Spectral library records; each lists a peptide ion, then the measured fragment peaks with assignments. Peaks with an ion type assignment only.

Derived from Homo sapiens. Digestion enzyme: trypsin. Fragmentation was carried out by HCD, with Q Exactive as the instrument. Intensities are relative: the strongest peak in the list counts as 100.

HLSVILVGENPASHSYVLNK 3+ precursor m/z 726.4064
187.073 12 int. GE
223.158 75 a2
228.136 8 int. LN
244.133 10 y2-17
251.153 100 b2
261.159 36 y2
300.196 25 int. LSV
338.187 14 b3
374.241 18 y3
413.281 20 int. LSVI
419.245 14 b4-18
437.253 15 b4
532.335 7 b5-18
550.338 38 b5
558.301 38 y10^2
615.325 16 y11^2
663.431 42 b6
708.364 25 y13^2
720.398 19 p-18^3
723.402 16 y6
749.379 8 y14-17^2
762.496 31 b7
814.446 10 y15^2
819.508 11 b8
860.458 17 y7
870.974 9 y16^2
902.477 15 b17^2
920.520 17 y17^2
947.498 33 y8
964.017 17 y18^2
1018.533 11 y9
1062.605 25 b10
1115.607 51 y10
1229.619 15 y11
1398.638 8 y13-17
1415.719 33 y13
1514.760 13 y14
ID confidence: high

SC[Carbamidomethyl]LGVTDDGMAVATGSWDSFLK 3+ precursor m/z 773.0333
159.095 22 immonium W
248.074 31 b2
260.200 30 y2
470.245 18 y8^2
494.291 25 y4
609.335 23 y5
795.400 30 y6
865.420 35 y7-17
882.450 29 y7
905.378 31 b9
939.466 100 y8
1040.523 79 y9
1093.532 21 y10-18
1107.464 32 b11
1111.555 70 y10
ID confidence: high